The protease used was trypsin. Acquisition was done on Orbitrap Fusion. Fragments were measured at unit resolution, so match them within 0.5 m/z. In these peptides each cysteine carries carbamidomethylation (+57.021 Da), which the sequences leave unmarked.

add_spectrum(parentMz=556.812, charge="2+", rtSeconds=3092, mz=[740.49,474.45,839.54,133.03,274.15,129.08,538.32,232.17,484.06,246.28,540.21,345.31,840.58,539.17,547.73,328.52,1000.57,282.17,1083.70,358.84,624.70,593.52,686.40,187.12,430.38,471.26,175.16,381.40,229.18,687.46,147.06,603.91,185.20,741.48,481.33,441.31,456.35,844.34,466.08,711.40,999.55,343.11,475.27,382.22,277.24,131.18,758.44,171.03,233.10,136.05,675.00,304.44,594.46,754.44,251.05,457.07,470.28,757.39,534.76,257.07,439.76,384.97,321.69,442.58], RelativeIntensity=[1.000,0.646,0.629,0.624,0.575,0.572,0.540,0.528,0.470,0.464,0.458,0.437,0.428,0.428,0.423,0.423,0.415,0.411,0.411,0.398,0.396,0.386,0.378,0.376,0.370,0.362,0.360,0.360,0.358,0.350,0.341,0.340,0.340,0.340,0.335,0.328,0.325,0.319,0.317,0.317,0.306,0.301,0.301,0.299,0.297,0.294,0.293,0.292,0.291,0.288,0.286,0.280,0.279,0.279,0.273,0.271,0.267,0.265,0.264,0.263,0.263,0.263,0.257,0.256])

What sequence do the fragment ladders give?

The precursor ion (m/z 556.812, charge 2+) has a neutral mass of 1111.609 Da.

y ions, from the C-terminus, starting at water plus a proton (19.018):
y1 147.06: +128.04 = K/Q
y2 246.28: +99.22 = V
y4 430.38: +184.10 = a gap that could be A + L/I, or P + S
y5 593.52: +163.14 = Y
y6 740.49: +146.97 = F
y7 839.54: +99.05 = V
y8 999.55: +160.01 = C(+57.02)
Delta mass, final y ion to intact peptide (MH+): 113.07 = L/I

b fragments, read from the N-terminus, starting with one proton (1.007):
b2 274.15: +273.14 = a gap that could be C(+57.02) + L/I, or S + W
b(n) 754.44: +480.29 = residues not identified by this step
Final b -> MH+ less water: 340.17 = residues not identified by this step

The complement of y 430.38 lies 71.20 from b 754.44: A
The complement of y 246.28 lies 112.90 from b 754.44: L/I

The spectrum is assigned to ICVFYALVK, calculated mass 1111.610 Da. These steps cannot tell L from I or K from Q.

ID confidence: high, 99%
Identified fragments: 136.05 is imm(Y), 147.06 is y1, 246.28 is y2, 274.15 is b2, 345.31 is a3, 430.38 is y4, 547.73 is prec-H2O++, 593.52 is y5, 740.49 is y6, 741.48 is y6 M+1, 754.44 is b6, 839.54 is y7, 840.58 is y7 M+1, 999.55 is y8